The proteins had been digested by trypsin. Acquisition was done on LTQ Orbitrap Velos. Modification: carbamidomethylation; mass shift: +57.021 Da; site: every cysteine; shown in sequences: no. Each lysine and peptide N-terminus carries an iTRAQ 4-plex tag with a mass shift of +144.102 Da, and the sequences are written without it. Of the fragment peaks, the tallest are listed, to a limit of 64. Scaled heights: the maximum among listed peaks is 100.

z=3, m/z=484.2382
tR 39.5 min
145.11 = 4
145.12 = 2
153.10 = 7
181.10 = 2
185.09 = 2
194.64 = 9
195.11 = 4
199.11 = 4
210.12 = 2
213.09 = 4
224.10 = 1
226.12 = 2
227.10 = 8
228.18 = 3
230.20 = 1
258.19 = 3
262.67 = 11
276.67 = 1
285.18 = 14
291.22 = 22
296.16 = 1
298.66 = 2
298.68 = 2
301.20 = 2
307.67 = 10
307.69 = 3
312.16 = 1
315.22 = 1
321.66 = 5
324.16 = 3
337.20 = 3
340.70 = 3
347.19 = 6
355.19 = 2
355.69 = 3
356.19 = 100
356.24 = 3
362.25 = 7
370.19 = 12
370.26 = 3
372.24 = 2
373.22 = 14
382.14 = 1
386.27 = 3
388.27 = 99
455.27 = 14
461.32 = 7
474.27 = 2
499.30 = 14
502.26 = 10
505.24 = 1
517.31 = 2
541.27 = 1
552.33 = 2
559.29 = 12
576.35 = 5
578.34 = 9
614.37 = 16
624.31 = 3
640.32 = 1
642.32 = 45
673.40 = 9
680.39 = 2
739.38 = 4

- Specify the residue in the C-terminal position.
  K = lysine.

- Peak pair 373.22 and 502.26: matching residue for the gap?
  A residue mass of 129.04, that of glutamate (E), matches the observed gap of 129.04.

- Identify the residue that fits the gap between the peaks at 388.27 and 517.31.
  Peak-to-peak difference 129.04; matches glutamate (E), residue mass 129.04.

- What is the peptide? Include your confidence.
  LDEGT[+79.9663]PPEPK
Confidence: near certain

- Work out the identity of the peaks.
  194.64 y2++; 195.11 internal PP; 199.11 internal PE-CO; 227.10 internal PE; 230.20 a1; 258.19 b1; 291.22 y1; 298.68 y4-H2O++; 324.16 internal PPE; 370.26 y2-H2O; 373.22 b2; 388.27 y2; 474.27 a3; 499.30 y3-H2O; 502.26 b3; 517.31 y3; 541.27 b4-H2O; 559.29 b4; 614.37 y4; 642.32 b5-H3PO4; 739.38 b6-H3PO4

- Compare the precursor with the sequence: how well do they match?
  Expected m/z 484.2405; deviation -4.7 ppm.

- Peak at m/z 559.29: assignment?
  m/z 559.29: b4, the first 4 residues (LDEG), charge 1+.